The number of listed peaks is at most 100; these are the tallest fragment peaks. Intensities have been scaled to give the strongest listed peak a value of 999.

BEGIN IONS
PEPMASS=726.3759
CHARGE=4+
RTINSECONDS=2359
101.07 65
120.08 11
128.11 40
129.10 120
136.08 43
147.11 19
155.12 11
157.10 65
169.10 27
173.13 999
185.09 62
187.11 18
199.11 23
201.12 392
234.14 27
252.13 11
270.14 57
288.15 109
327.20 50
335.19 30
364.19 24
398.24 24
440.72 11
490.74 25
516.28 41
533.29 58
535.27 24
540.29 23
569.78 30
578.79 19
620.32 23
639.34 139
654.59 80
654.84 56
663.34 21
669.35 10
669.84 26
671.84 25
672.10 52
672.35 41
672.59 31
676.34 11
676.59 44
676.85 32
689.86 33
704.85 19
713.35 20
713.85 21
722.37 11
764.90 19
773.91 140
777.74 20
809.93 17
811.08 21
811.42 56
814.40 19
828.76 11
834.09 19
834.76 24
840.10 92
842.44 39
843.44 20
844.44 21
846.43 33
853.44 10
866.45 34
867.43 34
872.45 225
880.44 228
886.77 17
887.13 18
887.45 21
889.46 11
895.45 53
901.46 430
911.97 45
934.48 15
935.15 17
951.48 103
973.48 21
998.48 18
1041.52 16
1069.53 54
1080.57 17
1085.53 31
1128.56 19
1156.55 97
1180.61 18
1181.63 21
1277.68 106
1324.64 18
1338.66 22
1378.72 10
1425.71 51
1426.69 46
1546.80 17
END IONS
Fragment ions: 147.11 [y1+ +K], 234.14 [y2+ +S], 335.19 [y3+ +T], 533.29 [y5+ +PT], 620.32 [y6+ +S], 880.44 [y8+ +PY], 440.72 [y8++], 951.48 [y9+ +A], 540.29 [y10++ +K], 1277.68 [y12+ +PT], 639.34 [y12++], 1378.72 [y13+ +T], 689.86 [y13++], 1546.80 [y15+ +PA], 773.91 [y15++], 516.28 [y15+++], 811.08 [y24+++], 840.10 [y25+++ +S], 872.45 [y26+++ +P], 654.59 [y26++++], 901.46 [y27+++ +S], 934.48 [y28+++ +V], 201.12 [b2+ +TV], 288.15 [b3+ +S], 129.10 [y1-H2O+], 764.90 [y15-H2O++], 844.44 [y17-NH3++], 887.45 [y18-H2O++], 270.14 [b3-H2O+], 1338.66 [b14-H2O+], 669.84 [b14-H2O++], 173.13 [a2+], 157.10 [internal SP-CO], 169.10 [internal AP], 185.09 [internal SP], 187.11 [internal VS], 199.11 [internal TP], 327.20 [internal PTK], 398.24 [internal PTKA], 136.08 [imm Y], 654.84 [y26++++ iso1], 811.42 [y24+++ iso1]
Candidate sequences:
* TVSPSTIRDGPSSAPATPTKAPYSPTTSK (confidence 0.99)
Modifications: none | Elemental formula: C125H204N34O45 | Calculated mass: 2901.4720 Da | From protein: Deubiquitinating protein VCPIP1 (VCPIP1, Q96JH7) | Position in protein: 745-773 | Order not shown by the fragments: T6-A14, P15-A16, P18-T19, P22-Y23, P25-T26

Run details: Sample organism: Homo sapiens. Digestion protease: trypsin. The data were collected using HCD fragmentation.